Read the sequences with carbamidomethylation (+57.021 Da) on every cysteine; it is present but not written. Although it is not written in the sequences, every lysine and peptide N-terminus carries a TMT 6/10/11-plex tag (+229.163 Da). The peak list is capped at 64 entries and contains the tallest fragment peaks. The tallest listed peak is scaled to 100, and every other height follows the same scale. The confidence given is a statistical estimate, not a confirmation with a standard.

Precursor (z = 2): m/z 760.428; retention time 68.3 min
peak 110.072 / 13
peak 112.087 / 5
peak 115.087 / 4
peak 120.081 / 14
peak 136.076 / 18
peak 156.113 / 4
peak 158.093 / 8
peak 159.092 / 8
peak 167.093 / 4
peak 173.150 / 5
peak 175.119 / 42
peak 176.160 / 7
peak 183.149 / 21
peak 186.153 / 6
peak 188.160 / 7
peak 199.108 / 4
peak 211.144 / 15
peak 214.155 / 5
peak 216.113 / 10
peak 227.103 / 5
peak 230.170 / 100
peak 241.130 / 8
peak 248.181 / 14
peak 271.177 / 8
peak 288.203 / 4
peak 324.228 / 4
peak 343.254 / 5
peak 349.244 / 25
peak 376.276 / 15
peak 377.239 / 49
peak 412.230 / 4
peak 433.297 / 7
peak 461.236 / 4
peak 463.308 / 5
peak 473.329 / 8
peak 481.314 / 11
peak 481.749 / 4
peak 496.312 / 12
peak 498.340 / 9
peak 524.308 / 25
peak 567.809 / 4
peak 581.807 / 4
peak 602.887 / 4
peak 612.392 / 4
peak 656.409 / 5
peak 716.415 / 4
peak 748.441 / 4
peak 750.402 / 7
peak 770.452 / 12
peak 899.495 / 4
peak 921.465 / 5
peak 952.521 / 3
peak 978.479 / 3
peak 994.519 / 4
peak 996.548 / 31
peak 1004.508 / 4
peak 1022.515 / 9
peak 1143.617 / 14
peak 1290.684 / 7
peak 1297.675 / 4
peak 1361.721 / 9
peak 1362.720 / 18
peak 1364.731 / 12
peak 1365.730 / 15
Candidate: FFPENGTPILR
Confidence: 99%
Mods: only the fixed ones | Molecular formula: C69[13C]4H111N16[15N]O18 | Bonds covered: 9 of 10 | Measured neutral mass: 1518.841 Da | Residues whose order the peaks leave open: P8-I9
What each peak is: 175.119 y1 +R, 288.203 y2 +L, 498.340 y4 +PI, 656.409 y6 +GT, 770.452 y7 +N, 899.495 y8 +E, 996.548 y9 +P, 1143.617 y10 +F, 377.239 b1 +F, 524.308 b2 +F, 750.402 b4 +PE, 921.465 b6 +NG, 1022.515 b7 +T, 158.093 y1-NH3, 271.177 y2-NH3, 481.314 y4-NH3, 1004.508 b7-H2O, 349.244 a1, 496.312 a2, 994.519 a7, 183.149 PI-CO internal, 199.108 TP internal, 211.144 PI internal, 227.103 PE internal, 324.228 PIL internal, 112.087 imm R-NH3, 120.081 imm F, 230.170 tag ion

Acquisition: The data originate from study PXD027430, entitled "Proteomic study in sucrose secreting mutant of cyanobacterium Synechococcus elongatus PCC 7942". In terms of species, the sample is from Synechococcus elongatus PCC 7942 = FACHB-805. Sample details: strain: PCC 7942. Protease used: trypsin. The spectra were recorded on Q Exactive HF.